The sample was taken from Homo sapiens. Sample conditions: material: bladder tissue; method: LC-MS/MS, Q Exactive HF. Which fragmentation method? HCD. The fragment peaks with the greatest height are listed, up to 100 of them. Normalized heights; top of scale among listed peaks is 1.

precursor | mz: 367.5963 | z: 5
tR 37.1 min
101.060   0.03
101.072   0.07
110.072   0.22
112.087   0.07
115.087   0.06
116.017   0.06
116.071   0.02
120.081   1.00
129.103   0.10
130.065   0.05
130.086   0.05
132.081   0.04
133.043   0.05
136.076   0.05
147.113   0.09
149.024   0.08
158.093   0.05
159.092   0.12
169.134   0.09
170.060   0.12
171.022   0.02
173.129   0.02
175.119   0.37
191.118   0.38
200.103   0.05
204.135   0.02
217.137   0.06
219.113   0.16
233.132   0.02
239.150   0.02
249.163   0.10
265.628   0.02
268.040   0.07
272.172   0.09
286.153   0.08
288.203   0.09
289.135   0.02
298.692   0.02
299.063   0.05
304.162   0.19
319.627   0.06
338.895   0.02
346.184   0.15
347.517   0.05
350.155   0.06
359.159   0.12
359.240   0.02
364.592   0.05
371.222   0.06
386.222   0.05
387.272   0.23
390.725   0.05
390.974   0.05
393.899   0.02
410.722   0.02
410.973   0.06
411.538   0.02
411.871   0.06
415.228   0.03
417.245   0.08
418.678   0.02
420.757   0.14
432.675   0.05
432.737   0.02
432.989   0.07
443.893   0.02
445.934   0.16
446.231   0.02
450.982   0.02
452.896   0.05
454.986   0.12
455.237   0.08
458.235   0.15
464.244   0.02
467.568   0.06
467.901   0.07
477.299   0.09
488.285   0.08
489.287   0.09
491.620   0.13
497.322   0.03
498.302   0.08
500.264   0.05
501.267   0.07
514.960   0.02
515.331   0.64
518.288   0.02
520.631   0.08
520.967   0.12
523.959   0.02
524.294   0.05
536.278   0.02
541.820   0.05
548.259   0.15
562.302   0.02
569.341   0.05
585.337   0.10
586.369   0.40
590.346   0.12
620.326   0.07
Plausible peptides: {"C(+57.02)NSHRPELVRPALER": 0.99}
Modifications: carbamidomethylation on C1 | Formula: C76H128N28O23S | Precursor error: +1.3 ppm | From protein: Aldo-keto reductase family 1 member C1 (AKR1C1, Q04828) | Precursor neutral mass: 1832.945 Da
Ions assigned: {"110.072": "imm H", "112.087": "imm R-NH3", "133.043": "a1", "158.093": "y1-NH3", "175.119": "y1", "286.153": "y2-H2O", "304.162": "y2", "319.627": "b5-NH3++", "371.222": "y6++", "393.899": "y10+++", "417.245": "y3", "420.757": "y7++", "432.675": "b7-NH3++", "445.934": "y11+++", "477.299": "y8++", "488.285": "y4", "491.620": "y12+++", "498.302": "int. ELVR", "520.631": "y13+++", "520.967": "y13+++ isotope", "541.820": "y9++", "585.337": "y5", "590.346": "y10++"}